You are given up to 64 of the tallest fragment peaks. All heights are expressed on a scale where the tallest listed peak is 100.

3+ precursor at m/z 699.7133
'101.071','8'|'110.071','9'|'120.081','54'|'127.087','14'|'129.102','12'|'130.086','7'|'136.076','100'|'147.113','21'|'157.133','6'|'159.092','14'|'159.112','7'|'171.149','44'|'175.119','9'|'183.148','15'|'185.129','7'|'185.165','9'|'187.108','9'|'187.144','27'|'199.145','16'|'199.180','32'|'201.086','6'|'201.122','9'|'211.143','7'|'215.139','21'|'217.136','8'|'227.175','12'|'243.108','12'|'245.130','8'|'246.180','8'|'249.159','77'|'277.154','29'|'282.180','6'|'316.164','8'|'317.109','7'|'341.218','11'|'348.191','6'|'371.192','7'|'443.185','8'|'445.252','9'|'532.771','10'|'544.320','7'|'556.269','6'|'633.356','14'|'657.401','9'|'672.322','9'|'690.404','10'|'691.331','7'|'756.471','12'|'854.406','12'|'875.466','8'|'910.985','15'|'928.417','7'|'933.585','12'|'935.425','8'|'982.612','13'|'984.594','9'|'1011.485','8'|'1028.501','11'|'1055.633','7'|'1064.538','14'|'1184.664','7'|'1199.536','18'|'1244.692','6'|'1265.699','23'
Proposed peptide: YLAENQLPSHAAIIC[Carbamidomethyl]GLVK
Reliability: 90%
Modifications: carbamidomethylation on C15
Calculated mass: 2096.1088 Da
Precursor error: +4.4 ppm
Observed mass: 2096.118 Da
Fragment ions: 101.071 is imm Q, 110.071 is imm H, 129.102 is y1-H2O, 130.086 is y1-NH3, 136.076 is imm Y, 147.113 is y1, 246.180 is y2, 249.159 is a2, 277.154 is b2, 348.191 is b3, 443.185 is internal AENQ, 633.356 is y12²⁺, 875.466 is y16²⁺, 910.985 is y17²⁺, 1265.699 is y12

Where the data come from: The material is from Arabidopsis thaliana. The sample: material: anthers; time: flower stage 12-15; genotype: wild type; extract: anti-FLAG immunoprecipitation. The proteins underwent trypsin digestion. The spectra come from LTQ, and fragmentation was by HCD.